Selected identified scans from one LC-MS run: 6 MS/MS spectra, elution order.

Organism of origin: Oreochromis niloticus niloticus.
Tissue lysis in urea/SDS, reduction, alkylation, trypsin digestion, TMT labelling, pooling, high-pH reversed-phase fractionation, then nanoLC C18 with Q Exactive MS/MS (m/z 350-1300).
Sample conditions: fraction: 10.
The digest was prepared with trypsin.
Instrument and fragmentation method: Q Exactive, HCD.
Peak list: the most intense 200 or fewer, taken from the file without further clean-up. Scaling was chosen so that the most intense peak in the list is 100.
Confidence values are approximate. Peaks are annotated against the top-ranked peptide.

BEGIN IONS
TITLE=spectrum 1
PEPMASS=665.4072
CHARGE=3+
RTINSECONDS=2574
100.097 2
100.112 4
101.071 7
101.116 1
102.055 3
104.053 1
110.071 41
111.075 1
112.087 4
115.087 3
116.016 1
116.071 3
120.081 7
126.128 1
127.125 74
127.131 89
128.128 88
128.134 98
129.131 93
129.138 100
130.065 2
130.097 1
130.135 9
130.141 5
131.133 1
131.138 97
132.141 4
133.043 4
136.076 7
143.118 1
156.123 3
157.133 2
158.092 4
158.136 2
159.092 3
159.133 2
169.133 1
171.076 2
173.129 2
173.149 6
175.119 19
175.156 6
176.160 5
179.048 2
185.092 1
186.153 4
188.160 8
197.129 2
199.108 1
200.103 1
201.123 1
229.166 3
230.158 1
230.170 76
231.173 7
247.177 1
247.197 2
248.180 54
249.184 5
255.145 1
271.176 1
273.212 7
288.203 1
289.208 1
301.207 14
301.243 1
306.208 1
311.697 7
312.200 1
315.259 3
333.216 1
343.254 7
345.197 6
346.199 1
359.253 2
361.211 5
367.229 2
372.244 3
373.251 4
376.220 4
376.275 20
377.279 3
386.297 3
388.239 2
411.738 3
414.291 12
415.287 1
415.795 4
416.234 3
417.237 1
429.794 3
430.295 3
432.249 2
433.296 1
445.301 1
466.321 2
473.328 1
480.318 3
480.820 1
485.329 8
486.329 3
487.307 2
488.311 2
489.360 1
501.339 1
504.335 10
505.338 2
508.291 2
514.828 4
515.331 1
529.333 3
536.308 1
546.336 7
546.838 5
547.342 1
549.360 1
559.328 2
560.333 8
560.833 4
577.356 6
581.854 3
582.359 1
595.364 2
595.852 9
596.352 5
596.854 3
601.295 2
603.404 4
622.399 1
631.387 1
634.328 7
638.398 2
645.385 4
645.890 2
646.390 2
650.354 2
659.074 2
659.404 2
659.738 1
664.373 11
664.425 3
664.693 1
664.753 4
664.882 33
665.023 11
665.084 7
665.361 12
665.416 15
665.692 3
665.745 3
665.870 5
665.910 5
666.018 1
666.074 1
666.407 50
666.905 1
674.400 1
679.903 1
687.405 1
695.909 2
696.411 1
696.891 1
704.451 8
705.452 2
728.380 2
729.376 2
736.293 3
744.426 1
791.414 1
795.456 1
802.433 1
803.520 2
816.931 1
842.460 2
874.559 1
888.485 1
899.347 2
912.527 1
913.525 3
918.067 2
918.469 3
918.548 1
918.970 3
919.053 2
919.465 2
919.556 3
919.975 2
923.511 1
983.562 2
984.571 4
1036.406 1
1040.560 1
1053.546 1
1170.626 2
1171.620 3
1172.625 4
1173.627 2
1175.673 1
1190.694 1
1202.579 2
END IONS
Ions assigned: 129.138 is reporter ion, 128.134 is reporter ion, 131.138 is reporter ion, 129.131 is reporter ion, 127.131 is reporter ion, 128.128 is reporter ion, 230.170 is tag ion, 127.125 is reporter ion, 376.275 is y1, 504.335 is y2, 595.852 is b7^2, 130.135 is reporter ion, 560.333 is b6^2, 704.451 is y4, 101.071 is imm. Q, 231.173 is tag ion isotope, 130.141 is reporter ion, 596.352 is b7^2 isotope, 132.141 is reporter ion isotope, 373.251 is b3^2, 133.043 is imm. C(cam), 603.404 is y3, 560.833 is b6^2 isotope, 645.385 is b8^2, 429.794 is b4^2, 480.318 is b5^2, 377.279 is y1 isotope, 430.295 is b4^2 isotope, 596.854 is b7^2 2nd isotope, 646.390 is b8^2 2nd isotope, 505.338 is y2 isotope, 705.452 is y4 isotope, 803.520 is y5, 359.253 is y1-NH3, 659.074 is precursor-H2O^3, 487.307 is y2-NH3, 695.909 is b9^2, 659.404 is precursor-H2O^3 isotope, 645.890 is b8^2 isotope, 659.738 is precursor-H2O^3 2nd isotope, 696.411 is b9^2 isotope, 131.133 is reporter ion, 126.128 is reporter ion, 1190.694 is b7, 874.559 is y6, 480.820 is b5^2 isotope
First choice: [+229.1629]-K[+229.1629]GTITC[+57.0215]AVTVQK[+229.1629] as its M+1 isotope (confident)
Modified residues: a TMT 6/10/11-plex tag on the N-terminus, a TMT 6/10/11-plex tag on K1, carbamidomethylation on C6 and a TMT 6/10/11-plex tag on K12 | Elemental formula: C79[13C]12H160N19[15N]3O24S | Share of listed intensity explained: 58% | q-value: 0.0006

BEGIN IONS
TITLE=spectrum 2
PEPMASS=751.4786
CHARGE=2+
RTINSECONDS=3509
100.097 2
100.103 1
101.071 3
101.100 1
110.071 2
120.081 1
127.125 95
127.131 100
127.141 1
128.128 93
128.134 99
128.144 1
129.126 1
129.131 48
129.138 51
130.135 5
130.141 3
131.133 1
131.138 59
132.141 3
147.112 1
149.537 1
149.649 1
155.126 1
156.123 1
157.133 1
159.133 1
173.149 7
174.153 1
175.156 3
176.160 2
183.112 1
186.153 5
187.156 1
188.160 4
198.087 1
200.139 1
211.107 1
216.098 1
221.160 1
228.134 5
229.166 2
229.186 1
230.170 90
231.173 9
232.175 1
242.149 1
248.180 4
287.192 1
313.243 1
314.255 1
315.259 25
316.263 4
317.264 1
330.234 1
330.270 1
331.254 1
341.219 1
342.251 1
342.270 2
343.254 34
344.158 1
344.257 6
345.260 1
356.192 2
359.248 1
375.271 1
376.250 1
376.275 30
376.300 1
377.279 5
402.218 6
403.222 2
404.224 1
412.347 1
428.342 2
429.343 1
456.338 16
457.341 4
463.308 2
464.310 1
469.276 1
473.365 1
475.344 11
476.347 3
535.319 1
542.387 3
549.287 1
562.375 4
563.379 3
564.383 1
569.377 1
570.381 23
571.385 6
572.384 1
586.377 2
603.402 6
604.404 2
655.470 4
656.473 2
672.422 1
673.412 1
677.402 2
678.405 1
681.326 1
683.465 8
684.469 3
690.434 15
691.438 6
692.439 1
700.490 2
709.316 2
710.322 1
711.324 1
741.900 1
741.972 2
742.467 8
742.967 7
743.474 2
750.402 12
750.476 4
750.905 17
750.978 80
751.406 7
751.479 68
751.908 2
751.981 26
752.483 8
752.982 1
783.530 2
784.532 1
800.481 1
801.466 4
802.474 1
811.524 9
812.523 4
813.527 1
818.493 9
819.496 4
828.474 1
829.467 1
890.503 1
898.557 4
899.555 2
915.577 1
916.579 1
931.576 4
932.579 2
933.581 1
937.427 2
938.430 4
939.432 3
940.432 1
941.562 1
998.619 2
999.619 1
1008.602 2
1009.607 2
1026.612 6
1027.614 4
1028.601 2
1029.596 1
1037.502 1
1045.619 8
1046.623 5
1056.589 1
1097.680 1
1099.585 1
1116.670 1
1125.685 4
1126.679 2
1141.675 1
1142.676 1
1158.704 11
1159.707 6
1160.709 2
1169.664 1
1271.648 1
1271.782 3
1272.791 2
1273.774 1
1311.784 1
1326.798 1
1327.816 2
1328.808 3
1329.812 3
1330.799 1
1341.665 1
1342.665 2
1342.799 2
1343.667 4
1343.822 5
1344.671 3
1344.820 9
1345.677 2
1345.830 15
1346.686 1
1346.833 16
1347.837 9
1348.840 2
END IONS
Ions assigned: 127.131 is reporter ion, 128.134 is reporter ion, 127.125 is reporter ion, 128.128 is reporter ion, 230.170 is tag ion, 750.978 is precursor^2, 751.479 is precursor^2 isotope, 131.138 is reporter ion, 129.138 is reporter ion, 129.131 is reporter ion, 343.254 is b1, 376.275 is y1, 751.981 is precursor^2 2nd isotope, 315.259 is a1, 570.381 is b3, 456.338 is b2, 690.434 is y4, 475.344 is y2, 1158.704 is y8, 231.173 is tag ion isotope, 811.524 is b5, 818.493 is y5, 752.483 is precursor^2 3rd isotope, 742.467 is precursor-NH3^2, 1045.619 is y7, 683.465 is b4, 742.967 is precursor-NH3^2 isotope, 571.385 is b3 isotope, 603.402 is y3, 691.438 is y4 isotope, 344.257 is b1 isotope, 1026.612 is b7, 1159.707 is y8 isotope, 377.279 is y1 isotope, 1046.623 is y7 isotope, 130.135 is reporter ion, 228.134 is int LN, 931.576 is y6, 457.341 is b2 isotope, 801.466 is y5-NH3, 1027.614 is b7 isotope, 812.523 is b5 isotope, 1125.685 is b8, 316.263 is a1 isotope, 655.470 is a4, 898.557 is b6, 819.496 is y5 isotope, 130.141 is reporter ion, 684.469 is b4 isotope, 101.071 is imm. Q, 132.141 is reporter ion isotope, 476.347 is y2 isotope, 542.387 is a3, 783.530 is a5, 1126.679 is b8 isotope, 743.474 is precursor-NH3^2 2nd isotope, 428.342 is a2, 1160.709 is y8 2nd isotope, 932.579 is y6 isotope, 741.972 is precursor-H2O^2, 656.473 is a4 isotope, 1009.607 is b7-H2O isotope, 899.555 is b6 isotope, 1008.602 is b7-H2O, 998.619 is a7, 604.404 is y3 isotope, 356.192 is int NLQ, 1028.601 is y7-NH3, 586.377 is y3-NH3, 216.098 is int QS, 1141.675 is y8-NH3, 200.139 is int LN-CO, 800.481 is y5-H2O, 242.149 is int LQ, 813.527 is b5 2nd isotope, 1142.676 is y8-NH3 isotope, 341.219 is int LNL, 572.384 is b3 2nd isotope, 673.412 is y4-NH3, 692.439 is y4 2nd isotope, 672.422 is y4-H2O, 784.532 is a5 isotope, 1097.680 is a8, 345.260 is b1 2nd isotope, 198.087 is int QS-H2O, 933.581 is y6 2nd isotope, 802.474 is y5-NH3 isotope, 999.619 is a7 isotope, 359.248 is y1-NH3, 232.175 is tag ion 2nd isotope, 131.133 is reporter ion, 1029.596 is y7-NH3 isotope, 469.276 is int LNLQ, 317.264 is a1 2nd isotope, 429.343 is a2 isotope, 344.158 is int QSQ, 129.126 is reporter ion
First choice: [+229.1629]-ILNLQSQVK[+229.1629] as its M+1 isotope (confident)
Modified residues: a TMT 6/10/11-plex tag on the N-terminus and a TMT 6/10/11-plex tag on K9 | Elemental formula: C62[13C]8H123N15[15N]2O18 | Share of listed intensity explained: 84% | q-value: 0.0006

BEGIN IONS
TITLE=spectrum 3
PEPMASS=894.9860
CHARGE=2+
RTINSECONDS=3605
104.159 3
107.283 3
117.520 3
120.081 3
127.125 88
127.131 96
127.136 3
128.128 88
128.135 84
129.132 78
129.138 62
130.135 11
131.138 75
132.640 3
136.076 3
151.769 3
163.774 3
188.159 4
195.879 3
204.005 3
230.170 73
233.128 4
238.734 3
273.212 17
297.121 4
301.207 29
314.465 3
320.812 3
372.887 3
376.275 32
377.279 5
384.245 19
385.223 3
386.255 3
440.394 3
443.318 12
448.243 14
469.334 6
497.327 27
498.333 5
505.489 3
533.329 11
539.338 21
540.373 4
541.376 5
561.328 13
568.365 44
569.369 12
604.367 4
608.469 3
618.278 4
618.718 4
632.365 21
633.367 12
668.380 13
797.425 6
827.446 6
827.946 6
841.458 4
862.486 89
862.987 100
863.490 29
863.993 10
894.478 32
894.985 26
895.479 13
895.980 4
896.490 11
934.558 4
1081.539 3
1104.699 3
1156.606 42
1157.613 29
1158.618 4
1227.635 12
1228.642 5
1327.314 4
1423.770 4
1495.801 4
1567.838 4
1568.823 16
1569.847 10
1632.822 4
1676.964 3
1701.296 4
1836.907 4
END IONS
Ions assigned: 862.987 is precursor-CH4SO^2 isotope, 127.131 is reporter ion, 862.486 is precursor-CH4SO^2, 127.125 is reporter ion, 128.128 is reporter ion, 128.135 is reporter ion, 129.132 is reporter ion, 131.138 is reporter ion, 230.170 is tag ion, 129.138 is reporter ion, 568.365 is b4-CH4SO, 1156.606 is y7, 376.275 is y1, 863.490 is precursor-CH4SO^2 2nd isotope, 301.207 is b1, 1157.613 is y7 isotope, 497.327 is b3-CH4SO, 539.338 is y2, 632.365 is b4, 384.245 is b2-CH4SO, 273.212 is a1, 448.243 is b2, 668.380 is y3, 561.328 is b3, 633.367 is b4 isotope, 569.369 is b4-CH4SO isotope, 1227.635 is y8, 533.329 is a3, 130.135 is reporter ion, 863.993 is precursor-CH4SO^2 3rd isotope, 797.425 is y4, 498.333 is b3-CH4SO isotope, 377.279 is y1 isotope, 1228.642 is y8 isotope, 618.278 is int PYVEE, 604.367 is a4, 1158.618 is y7 2nd isotope, 1423.770 is y10-CH4SO, 127.136 is reporter ion, 136.076 is imm. Y
First choice: [+229.1629]-AM[+15.9949]LAPYVEEYK[+229.1629] as its M+1 isotope (confident)
Modified residues: a TMT 6/10/11-plex tag on the N-terminus, oxidation on M2 and a TMT 6/10/11-plex tag on K11 | Elemental formula: C77[13C]8H132N14[15N]2O23S | Share of listed intensity explained: 83% | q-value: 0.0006

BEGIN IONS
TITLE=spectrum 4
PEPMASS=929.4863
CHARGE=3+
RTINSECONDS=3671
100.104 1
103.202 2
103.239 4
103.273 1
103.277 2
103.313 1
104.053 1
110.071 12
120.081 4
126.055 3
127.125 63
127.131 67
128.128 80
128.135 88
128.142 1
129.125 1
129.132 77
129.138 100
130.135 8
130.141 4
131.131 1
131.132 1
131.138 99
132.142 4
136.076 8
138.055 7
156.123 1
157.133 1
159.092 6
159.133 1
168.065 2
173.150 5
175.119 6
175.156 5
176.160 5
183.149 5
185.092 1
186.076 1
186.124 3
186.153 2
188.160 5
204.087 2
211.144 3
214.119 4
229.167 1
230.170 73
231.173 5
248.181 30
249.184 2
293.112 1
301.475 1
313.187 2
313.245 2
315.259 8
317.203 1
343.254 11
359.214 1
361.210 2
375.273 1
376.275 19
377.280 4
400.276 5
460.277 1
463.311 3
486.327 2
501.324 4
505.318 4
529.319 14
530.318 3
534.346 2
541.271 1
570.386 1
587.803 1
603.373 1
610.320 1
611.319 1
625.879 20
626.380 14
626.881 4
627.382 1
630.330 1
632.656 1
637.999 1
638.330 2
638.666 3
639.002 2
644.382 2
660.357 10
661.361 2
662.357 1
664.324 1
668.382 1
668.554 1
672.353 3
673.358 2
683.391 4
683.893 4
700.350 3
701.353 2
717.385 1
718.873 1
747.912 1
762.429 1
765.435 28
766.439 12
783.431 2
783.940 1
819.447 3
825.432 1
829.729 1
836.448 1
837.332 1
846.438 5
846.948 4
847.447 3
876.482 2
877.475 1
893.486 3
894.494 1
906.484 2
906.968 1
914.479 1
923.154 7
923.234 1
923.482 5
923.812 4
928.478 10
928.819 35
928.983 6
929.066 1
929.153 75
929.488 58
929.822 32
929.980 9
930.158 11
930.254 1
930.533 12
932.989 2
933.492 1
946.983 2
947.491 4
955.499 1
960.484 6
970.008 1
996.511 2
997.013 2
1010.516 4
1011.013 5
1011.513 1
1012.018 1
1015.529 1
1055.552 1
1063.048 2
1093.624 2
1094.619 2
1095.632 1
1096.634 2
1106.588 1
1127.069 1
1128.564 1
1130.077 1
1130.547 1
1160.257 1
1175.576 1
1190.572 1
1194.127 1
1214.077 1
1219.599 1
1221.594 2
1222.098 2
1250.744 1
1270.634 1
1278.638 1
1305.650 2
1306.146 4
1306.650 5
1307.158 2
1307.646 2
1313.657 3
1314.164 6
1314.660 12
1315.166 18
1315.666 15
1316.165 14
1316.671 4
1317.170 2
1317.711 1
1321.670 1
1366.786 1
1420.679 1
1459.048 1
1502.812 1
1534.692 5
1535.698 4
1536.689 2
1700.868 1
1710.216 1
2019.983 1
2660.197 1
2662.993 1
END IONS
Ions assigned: 129.138 is reporter ion, 131.138 is reporter ion, 128.135 is reporter ion, 128.128 is reporter ion, 129.132 is reporter ion, 929.153 is precursor^3 isotope, 230.170 is tag ion, 127.131 is reporter ion, 127.125 is reporter ion, 929.488 is precursor^3 2nd isotope, 928.819 is precursor^3, 929.822 is precursor^3 3rd isotope, 765.435 is y4, 625.879 is y6^2, 376.275 is y1, 626.380 is y6^2 isotope, 529.319 is b3, 766.439 is y4 isotope, 343.254 is b1, 660.357 is b4, 130.135 is reporter ion, 315.259 is a1, 136.076 is imm. Y, 923.154 is precursor-NH3^3, 159.092 is imm. W, 960.484 is b6, 400.276 is b2, 231.173 is tag ion isotope, 923.482 is precursor-NH3^3 isotope, 1534.692 is b12, 1011.013 is b14^2 isotope, 846.438 is b5, 501.324 is a3, 130.141 is reporter ion, 683.893 is y7^2 isotope, 923.812 is precursor-NH3^3 2nd isotope, 683.391 is y7^2, 505.318 is y2, 1535.698 is b12 isotope, 377.280 is y1 isotope, 626.881 is y6^2 2nd isotope, 132.142 is reporter ion isotope, 1010.516 is b14^2, 847.447 is b5 isotope, 893.486 is y5, 530.318 is b3 isotope, 661.361 is b4 isotope, 1222.098 is y17^2 isotope, 1221.594 is y17^2, 1536.689 is b12 2nd isotope, 783.431 is y9^2, 1063.048 is y14^2, 486.327 is int K[+229.1629]Q, 1219.599 is b9, 668.382 is y3, 1250.744 is y6, 1011.513 is b14^2 2nd isotope, 747.912 is y8^2, 970.008 is y13^2, 1130.547 is b8-H2O, 1128.564 is y15^2, 129.125 is reporter ion, 131.132 is reporter ion, 104.053 is imm. M, 131.131 is reporter ion, 627.382 is y6^2 3rd isotope, 128.142 is reporter ion, 894.494 is y5 isotope, 293.112 is int YE, 1012.018 is b14^2 3rd isotope
First choice: [+229.1629]-LGEMWNSTAAEDK[+229.1629]QPYEK[+229.1629] as its M+2 isotope (confident)
Modified residues: a TMT 6/10/11-plex tag on the N-terminus, a TMT 6/10/11-plex tag on K13 and a TMT 6/10/11-plex tag on K18 | Elemental formula: C115[13C]12H197N26[15N]3O38S | Share of listed intensity explained: 75% | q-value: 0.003

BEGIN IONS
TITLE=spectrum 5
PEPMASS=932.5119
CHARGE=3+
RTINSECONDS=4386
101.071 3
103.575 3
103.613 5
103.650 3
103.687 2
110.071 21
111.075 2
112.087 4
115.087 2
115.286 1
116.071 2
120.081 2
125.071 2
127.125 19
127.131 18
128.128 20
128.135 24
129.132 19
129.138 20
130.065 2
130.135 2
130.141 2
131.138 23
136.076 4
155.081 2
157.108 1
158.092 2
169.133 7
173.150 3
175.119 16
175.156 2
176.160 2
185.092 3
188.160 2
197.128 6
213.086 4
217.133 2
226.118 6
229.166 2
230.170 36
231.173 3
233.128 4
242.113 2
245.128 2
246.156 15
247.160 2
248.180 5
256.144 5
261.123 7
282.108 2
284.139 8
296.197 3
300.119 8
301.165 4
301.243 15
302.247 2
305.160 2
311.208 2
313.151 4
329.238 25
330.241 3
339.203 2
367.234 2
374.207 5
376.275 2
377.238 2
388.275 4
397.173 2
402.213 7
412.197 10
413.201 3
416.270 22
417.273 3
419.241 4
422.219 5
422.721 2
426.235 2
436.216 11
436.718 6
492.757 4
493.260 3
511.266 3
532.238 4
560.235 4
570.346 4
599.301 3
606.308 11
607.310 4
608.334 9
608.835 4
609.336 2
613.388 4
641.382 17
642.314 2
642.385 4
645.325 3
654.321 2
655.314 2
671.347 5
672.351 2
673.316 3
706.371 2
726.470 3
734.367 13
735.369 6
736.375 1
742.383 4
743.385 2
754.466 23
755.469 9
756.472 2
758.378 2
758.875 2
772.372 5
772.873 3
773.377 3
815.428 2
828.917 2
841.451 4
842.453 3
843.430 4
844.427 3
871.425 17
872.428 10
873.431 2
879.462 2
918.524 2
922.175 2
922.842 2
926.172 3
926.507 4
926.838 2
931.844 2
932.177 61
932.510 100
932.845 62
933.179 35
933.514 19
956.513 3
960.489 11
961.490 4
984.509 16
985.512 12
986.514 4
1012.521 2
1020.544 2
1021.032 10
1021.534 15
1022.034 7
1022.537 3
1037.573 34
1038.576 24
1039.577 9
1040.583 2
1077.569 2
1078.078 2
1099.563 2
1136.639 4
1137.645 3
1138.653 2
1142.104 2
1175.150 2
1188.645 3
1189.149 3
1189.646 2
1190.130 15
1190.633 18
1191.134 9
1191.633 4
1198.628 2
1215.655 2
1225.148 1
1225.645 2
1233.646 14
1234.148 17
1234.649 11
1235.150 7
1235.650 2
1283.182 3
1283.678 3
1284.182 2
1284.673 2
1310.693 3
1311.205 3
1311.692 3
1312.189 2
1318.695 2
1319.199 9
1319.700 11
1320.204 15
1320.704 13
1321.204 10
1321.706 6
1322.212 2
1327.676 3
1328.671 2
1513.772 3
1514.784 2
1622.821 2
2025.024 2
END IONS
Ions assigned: 932.510 is precursor^3 isotope, 932.845 is precursor^3 2nd isotope, 932.177 is precursor^3, 230.170 is tag ion, 933.179 is precursor^3 3rd isotope, 329.238 is b1, 128.135 is reporter ion, 754.466 is b6, 131.138 is reporter ion, 416.270 is b2, 128.128 is reporter ion, 129.138 is reporter ion, 129.132 is reporter ion, 127.125 is reporter ion, 1190.633 is y22^2 isotope, 127.131 is reporter ion, 641.382 is b5, 1234.148 is y23^2 isotope, 175.119 is y1, 1021.534 is y18^2 isotope, 301.243 is a1, 1190.130 is y22^2, 1233.646 is y23^2, 1234.649 is y23^2 2nd isotope, 960.489 is y9, 1021.032 is y18^2, 412.197 is int PWQ, 608.334 is y11^2, 755.469 is b6 isotope, 1191.134 is y22^2 2nd isotope, 402.213 is y3-NH3, 1235.150 is y23^2 3rd isotope, 1022.034 is y18^2 2nd isotope, 226.118 is int PGA, 608.835 is y11^2 isotope, 961.490 is y9 isotope, 313.151 is int SPGA, 388.275 is a2, 613.388 is a5, 642.385 is b5 isotope, 419.241 is y3, 1191.633 is y22^2 3rd isotope, 926.507 is precursor-H2O^3 isotope, 112.087 is imm. R-NH3, 570.346 is b4, 1188.645 is b21^2, 1189.149 is b21^2 isotope, 1022.537 is y18^2 3rd isotope, 330.241 is b1 isotope, 417.273 is b2 isotope, 511.266 is int PWQV, 726.470 is a6, 413.201 is int PWQ isotope, 101.071 is imm. Q, 1327.676 is y12-NH3, 926.172 is precursor-H2O^3, 1513.772 is y14-NH3, 231.173 is tag ion isotope, 158.092 is y1-NH3, 1078.078 is y19^2 isotope, 609.336 is y11^2 2nd isotope, 120.081 is imm. F, 305.160 is y2-NH3, 1077.569 is y19^2, 242.113 is int SPG, 1514.784 is y14-NH3 isotope, 302.247 is a1 isotope, 1328.671 is y12-NH3 isotope, 1189.646 is b21^2 2nd isotope, 130.135 is reporter ion, 1215.655 is y11, 1012.521 is y18-NH3^2, 926.838 is precursor-H2O^3 2nd isotope, 1198.628 is y11-NH3, 879.462 is y16^2, 1099.563 is y10-NH3, 756.472 is b6 2nd isotope, 130.141 is reporter ion, 339.203 is int PGAI, 157.108 is y1-H2O
First choice: [+229.1629]-VSPGAIPWQVSVEVRPTGSAQPFR as its M+1 isotope (probable)
Modified residues: a TMT 6/10/11-plex tag on the N-terminus | Elemental formula: C124[13C]4H201N34[15N]O35 | Share of listed intensity explained: 60% | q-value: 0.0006

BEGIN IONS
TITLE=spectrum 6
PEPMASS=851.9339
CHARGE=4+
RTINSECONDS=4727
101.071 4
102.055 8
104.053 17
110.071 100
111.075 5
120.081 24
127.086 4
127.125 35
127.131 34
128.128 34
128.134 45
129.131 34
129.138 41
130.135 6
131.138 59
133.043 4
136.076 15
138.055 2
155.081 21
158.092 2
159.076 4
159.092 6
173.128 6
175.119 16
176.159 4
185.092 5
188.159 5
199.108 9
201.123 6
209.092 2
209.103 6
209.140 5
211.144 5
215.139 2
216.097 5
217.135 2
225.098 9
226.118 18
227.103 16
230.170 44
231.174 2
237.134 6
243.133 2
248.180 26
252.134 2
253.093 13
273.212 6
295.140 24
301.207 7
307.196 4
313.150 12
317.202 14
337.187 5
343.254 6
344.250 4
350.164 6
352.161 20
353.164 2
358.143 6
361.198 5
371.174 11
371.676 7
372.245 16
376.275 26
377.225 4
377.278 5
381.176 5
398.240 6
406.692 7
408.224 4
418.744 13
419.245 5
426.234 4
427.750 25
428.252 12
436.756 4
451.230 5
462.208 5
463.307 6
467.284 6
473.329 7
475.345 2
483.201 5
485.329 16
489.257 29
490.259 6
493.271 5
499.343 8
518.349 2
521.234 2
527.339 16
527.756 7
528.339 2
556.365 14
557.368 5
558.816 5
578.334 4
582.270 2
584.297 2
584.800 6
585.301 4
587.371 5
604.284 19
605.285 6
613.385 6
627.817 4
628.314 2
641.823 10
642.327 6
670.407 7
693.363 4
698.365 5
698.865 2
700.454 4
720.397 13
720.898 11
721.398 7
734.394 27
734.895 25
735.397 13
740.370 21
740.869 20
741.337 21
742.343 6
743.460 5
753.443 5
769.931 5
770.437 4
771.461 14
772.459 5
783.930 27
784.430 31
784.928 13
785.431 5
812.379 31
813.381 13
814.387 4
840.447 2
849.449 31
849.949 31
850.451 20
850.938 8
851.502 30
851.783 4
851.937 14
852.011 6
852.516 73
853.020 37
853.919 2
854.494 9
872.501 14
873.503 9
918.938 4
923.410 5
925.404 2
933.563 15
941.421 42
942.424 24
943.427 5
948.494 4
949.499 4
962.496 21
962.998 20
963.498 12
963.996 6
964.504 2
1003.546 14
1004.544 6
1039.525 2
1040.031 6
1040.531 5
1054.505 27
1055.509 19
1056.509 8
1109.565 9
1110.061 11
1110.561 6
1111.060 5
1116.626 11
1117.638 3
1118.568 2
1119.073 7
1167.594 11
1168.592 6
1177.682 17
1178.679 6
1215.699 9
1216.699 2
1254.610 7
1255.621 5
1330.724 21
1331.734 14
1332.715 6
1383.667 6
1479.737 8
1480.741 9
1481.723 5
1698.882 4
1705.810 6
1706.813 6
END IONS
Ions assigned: 110.071 is imm. H, 131.138 is reporter ion, 128.134 is reporter ion, 230.170 is tag ion, 941.421 is y7, 129.138 is reporter ion, 127.125 is reporter ion, 127.131 is reporter ion, 129.131 is reporter ion, 128.128 is reporter ion, 849.449 is b15^2, 812.379 is y6, 849.949 is b15^2 isotope, 784.430 is b14^2 isotope, 489.257 is y3, 1054.505 is y8, 734.394 is b13^2, 783.930 is b14^2, 734.895 is b13^2 isotope, 942.424 is y7 isotope, 1330.724 is b12, 740.370 is y13^2, 155.081 is int PG, 741.337 is y5, 962.496 is b17^2, 962.998 is b17^2 isotope, 740.869 is y13^2 isotope, 850.451 is b15^2 2nd isotope, 352.161 is int VDH, 604.284 is y4, 1055.509 is y8 isotope, 226.118 is int PGA, 104.053 is imm. M, 175.119 is y1, 372.245 is b2, 485.329 is b3, 227.103 is int PE, 556.365 is b4, 1003.546 is b9, 1331.734 is b12 isotope, 872.501 is b8, 771.461 is b7, 784.928 is b14^2 2nd isotope, 813.381 is y6 isotope, 253.093 is int DH, 735.397 is b13^2 2nd isotope, 313.150 is int PGAS, 963.498 is b17^2 2nd isotope, 1116.626 is b10, 371.174 is y5^2, 1110.061 is b21-H2O^2 isotope, 1167.594 is y9, 1480.741 is y13 isotope, 199.108 is int PE-CO, 873.503 is b8 isotope, 1109.565 is b21-H2O^2, 854.494 is b8-H2O, 225.098 is int DH-CO, 1215.699 is b11, 1479.737 is y13, 1056.509 is y8 2nd isotope, 102.055 is imm. E, 406.692 is y6^2, 1119.073 is b21^2 isotope, 1254.610 is y10, 527.756 is y8^2, 670.407 is b6, 301.207 is b1, 371.676 is y5^2 isotope, 584.800 is y9^2 isotope, 358.143 is int MPE, 237.134 is int HV, 130.135 is reporter ion, 963.996 is b17^2 3rd isotope, 1040.031 is b19^2 isotope, 605.285 is y4 isotope, 613.385 is b5, 742.343 is y5 isotope, 490.259 is y3 isotope, 1168.592 is y9 isotope, 201.123 is int SL, 1004.544 is b9 isotope, 1110.561 is b21-H2O^2 2nd isotope, 173.128 is int SL-CO, 159.092 is imm. W, 273.212 is a1, 209.103 is int AH, 381.176 is int PEPG, 1111.060 is b21-H2O^2 3rd isotope, 483.201 is int DHVM, 943.427 is y7 2nd isotope, 209.140 is int HV-CO, 1040.531 is b19^2 2nd isotope, 923.410 is y7-H2O, 361.198 is y2, 743.460 is a7, 462.208 is y7-H2O^2, 785.431 is b14^2 3rd isotope, 1255.621 is y10 isotope, 111.075 is imm. H isotope, 557.368 is b4 isotope, 772.459 is b7 isotope, 216.097 is int GGT, 753.443 is b7-H2O, 451.230 is int VDHV, 127.086 is int PG-CO, 426.234 is int PGASL, 627.817 is y10^2, 101.071 is imm. Q, 585.301 is y9^2 2nd isotope, 918.938 is y16^2, 814.387 is y6 2nd isotope, 344.250 is a2, 159.076 is int GT, 1117.638 is b10 isotope, 840.447 is b15-H2O^2, 231.174 is tag ion isotope, 209.092 is int PE-H2O, 1039.525 is b19^2, 215.139 is int IE-CO, 584.297 is y9^2, 353.164 is int VDH isotope, 243.133 is int IE, 628.314 is y10^2 isotope, 158.092 is y1-NH3, 1118.568 is b21^2, 1216.699 is b11 isotope
First choice: [+229.1629]-AALAGGTTMIVDHVMPEPGASLIEAHDQWR as its M+2 isotope (confident)
Modified residues: a TMT 6/10/11-plex tag on the N-terminus | Elemental formula: C146[13C]4H237N40[15N]O45S2 | Share of listed intensity explained: 72% | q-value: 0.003